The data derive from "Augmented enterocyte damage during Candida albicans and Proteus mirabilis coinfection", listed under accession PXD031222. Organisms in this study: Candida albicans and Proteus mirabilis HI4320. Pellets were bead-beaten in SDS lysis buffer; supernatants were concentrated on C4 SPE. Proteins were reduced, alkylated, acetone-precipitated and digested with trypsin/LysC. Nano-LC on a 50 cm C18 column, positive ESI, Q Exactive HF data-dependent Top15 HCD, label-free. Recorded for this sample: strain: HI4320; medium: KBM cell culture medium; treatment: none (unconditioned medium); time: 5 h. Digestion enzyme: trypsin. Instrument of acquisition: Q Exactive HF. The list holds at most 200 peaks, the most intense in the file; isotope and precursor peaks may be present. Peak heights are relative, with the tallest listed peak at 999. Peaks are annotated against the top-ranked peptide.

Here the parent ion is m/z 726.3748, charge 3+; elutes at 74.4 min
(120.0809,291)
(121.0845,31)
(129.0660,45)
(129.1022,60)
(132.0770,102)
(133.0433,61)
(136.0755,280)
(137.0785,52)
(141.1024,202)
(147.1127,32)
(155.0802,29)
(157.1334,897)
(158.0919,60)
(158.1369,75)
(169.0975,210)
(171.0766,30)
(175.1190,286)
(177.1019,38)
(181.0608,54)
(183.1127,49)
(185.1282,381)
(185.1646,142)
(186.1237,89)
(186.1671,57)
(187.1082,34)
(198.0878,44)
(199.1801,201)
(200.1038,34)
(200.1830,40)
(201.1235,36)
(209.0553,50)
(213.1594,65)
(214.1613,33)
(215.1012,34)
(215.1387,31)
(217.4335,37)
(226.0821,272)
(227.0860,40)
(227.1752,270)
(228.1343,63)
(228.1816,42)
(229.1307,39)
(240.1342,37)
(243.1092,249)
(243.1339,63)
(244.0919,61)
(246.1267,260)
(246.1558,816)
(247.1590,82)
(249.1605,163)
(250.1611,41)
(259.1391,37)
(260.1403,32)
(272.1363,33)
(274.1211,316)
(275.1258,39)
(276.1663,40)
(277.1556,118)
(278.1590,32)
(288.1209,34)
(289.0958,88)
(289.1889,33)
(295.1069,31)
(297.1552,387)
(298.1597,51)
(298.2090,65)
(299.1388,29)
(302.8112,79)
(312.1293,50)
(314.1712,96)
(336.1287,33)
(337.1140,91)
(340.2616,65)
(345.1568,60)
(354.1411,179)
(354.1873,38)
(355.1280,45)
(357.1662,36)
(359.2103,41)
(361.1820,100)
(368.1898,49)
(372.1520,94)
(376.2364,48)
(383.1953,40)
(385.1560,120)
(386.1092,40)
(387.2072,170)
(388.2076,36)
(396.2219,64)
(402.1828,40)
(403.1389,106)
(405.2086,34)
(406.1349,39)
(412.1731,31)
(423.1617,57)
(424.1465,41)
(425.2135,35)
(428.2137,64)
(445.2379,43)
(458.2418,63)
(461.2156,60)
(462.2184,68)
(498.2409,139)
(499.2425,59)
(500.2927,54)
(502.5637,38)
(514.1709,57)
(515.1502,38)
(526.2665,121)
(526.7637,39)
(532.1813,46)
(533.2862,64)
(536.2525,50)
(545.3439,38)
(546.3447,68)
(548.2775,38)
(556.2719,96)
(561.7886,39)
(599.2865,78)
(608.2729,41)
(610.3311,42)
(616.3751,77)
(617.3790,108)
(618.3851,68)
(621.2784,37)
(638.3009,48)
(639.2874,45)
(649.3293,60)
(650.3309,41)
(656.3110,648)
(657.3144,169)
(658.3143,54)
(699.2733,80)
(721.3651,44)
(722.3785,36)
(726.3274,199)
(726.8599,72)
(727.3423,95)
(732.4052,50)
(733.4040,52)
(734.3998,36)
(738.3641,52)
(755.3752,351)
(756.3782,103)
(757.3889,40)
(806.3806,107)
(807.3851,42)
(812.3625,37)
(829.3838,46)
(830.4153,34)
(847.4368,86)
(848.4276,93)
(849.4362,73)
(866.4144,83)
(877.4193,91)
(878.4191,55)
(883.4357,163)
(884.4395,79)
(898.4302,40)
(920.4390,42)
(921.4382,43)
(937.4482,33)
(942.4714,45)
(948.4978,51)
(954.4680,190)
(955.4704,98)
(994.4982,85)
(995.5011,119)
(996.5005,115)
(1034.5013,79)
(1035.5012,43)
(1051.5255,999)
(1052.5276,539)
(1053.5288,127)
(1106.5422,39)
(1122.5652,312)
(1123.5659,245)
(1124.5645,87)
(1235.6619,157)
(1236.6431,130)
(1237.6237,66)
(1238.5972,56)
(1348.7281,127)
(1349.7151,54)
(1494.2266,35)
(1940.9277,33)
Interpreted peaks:
- imm(C(cam)), 133.0433
- int(AP-CO), 141.1024
- a2, 157.1334
- y1-NH3, 158.0919
- a2 iso1, 158.1369
- int(AP), 169.0975
- y1, 175.1190
- b2, 185.1282
- int(II-CO), 199.1801
- int(AQ), 200.1038
- int(II-CO) iso1, 200.1830
- int(IE-CO), 215.1387
- int(EN-H2O), 226.0821
- int(EN-H2O) iso1, 227.0860
- int(II), 227.1752
- int(QV), 228.1343
- y2-NH3, 229.1307
- int(APA), 240.1342
- int(NQ), 243.1092
- int(IE), 243.1339
- int(EN), 244.0919
- int(C[+57.0215]I-CO), 246.1267
- y2, 246.1558
- y2 iso1, 247.1590
- int(C[+57.0215]I), 274.1211
- int(C[+57.0215]I) iso1, 275.1258
- int(QC[+57.0215]), 289.0958
- int(PAQ), 297.1552
- int(PAQ) iso1, 298.1597
- b3, 314.1712
- int(THD-H2O), 336.1287
- int(IIL), 340.2616
- int(THD), 354.1411
- y3, 361.1820
- int(APAQ), 368.1898
- int(ENQ), 372.1520
- int(C[+57.0215]II), 387.2072
- int(C[+57.0215]II) iso1, 388.2076
- int(PAQV), 396.2219
- int(QC[+57.0215]I), 402.1828
- int(NQC[+57.0215]), 403.1389
- b4, 428.2137
- y4, 498.2409
- y4 iso1, 499.2425
- int(C[+57.0215]IIL), 500.2927
- y10++, 526.2665
- y10++ iso1, 526.7637
- int(ENQC[+57.0215]), 532.1813
- b5, 556.2719
- y11++, 561.7886
- y5, 599.2865
- y6-H2O, 638.3009
- y6-NH3, 639.2874
- y6, 656.3110
- y6 iso1, 657.3144
- y6 iso2, 658.3143
- b6-NH3, 699.2733
- y7, 755.3752
- y7 iso1, 756.3782
- b7-NH3, 812.3625
- b7, 829.3838
- y8-NH3, 866.4144
- y8, 883.4357
- y8 iso1, 884.4395
- y9-NH3, 937.4482
- b8, 942.4714
- y9, 954.4680
- y9 iso1, 955.4704
- y10-NH3, 1034.5013
- y10-NH3 iso1, 1035.5012
- y10, 1051.5255
- y10 iso1, 1052.5276
- y10 iso2, 1053.5288
- y11, 1122.5652
- y11 iso1, 1123.5659
- y11 iso2, 1124.5645
- y13, 1348.7281
Rank 1: AIENQC[+57.0215]IILAPAQVGTHDAR
ID confidence: firm, 99%
Formula: C92H153N29O30S
Theoretical neutral mass: 2176.1059 Da
Error: -1.5 ppm
Explained intensity: 64%
Bond coverage: 17 of 19
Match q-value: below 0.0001
Source protein: Carbon-nitrogen hydrolase (PMI3637, B4EX36)
Observed mass: 2176.103 Da
Residues whose order the peaks leave open: A1-I2, C6-I7